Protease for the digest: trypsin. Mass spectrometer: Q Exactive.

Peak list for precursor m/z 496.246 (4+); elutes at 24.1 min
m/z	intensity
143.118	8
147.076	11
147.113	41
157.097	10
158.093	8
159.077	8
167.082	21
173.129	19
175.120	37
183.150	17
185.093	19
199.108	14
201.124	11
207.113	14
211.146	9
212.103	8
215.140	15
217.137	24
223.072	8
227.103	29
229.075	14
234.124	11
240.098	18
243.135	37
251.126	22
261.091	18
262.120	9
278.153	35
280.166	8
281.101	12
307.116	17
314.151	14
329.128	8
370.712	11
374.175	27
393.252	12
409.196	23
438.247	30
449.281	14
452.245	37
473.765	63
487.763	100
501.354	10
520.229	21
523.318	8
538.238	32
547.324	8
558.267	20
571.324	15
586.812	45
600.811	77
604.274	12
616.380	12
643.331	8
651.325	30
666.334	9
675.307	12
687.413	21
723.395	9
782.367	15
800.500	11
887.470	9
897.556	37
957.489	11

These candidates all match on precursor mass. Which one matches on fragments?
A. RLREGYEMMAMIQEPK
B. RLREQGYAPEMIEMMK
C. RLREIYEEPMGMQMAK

Answer: B

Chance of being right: 99%
Fragment annotation: 147.113 is y1, 278.153 is y2, 409.196 is y3, 538.238 is y4, 651.325 is y5, 782.367 is y6, 370.712 is b6 2+, 452.245 is b7 2+, 487.763 is b8 2+, 600.811 is b10 2+, 666.334 is b11 2+, 520.229 is y4-H2O, 723.395 is b6-NH3, 957.489 is b8-NH3, 374.175 is internal-EMI